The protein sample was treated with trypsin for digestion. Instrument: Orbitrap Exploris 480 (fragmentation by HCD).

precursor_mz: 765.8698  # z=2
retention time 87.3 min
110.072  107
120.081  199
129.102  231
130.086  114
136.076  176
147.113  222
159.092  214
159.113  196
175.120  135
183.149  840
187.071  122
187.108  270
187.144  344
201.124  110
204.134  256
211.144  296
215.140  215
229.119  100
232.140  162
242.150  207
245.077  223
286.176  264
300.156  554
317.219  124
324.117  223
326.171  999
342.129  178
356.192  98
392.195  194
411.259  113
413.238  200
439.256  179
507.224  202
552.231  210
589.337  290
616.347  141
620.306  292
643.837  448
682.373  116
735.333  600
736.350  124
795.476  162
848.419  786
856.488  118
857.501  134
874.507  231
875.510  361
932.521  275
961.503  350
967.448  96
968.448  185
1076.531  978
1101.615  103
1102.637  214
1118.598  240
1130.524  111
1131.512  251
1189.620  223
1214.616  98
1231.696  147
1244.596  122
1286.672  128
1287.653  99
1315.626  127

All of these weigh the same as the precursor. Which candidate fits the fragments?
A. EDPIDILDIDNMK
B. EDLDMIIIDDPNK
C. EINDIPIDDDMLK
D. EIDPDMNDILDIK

A - EDPIDILDIDNMK. Match counts for b and y ions: 13 for A, 4 for B, 1 for C and 3 for D.

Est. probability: 0.99
Peak identities:
y1-H2O: 129.102
y1-NH3: 130.086
y1: 147.113
b2: 245.077
b3-H2O: 324.117
internal DPI: 326.171
b3: 342.129
y3: 392.195
internal PIDI: 439.256
y4: 507.224
b5-H2O: 552.231
y5: 620.306
y11++: 643.837
y6: 735.333
y7: 848.419
y8: 961.503
y9: 1076.531
y10: 1189.620
y11: 1286.672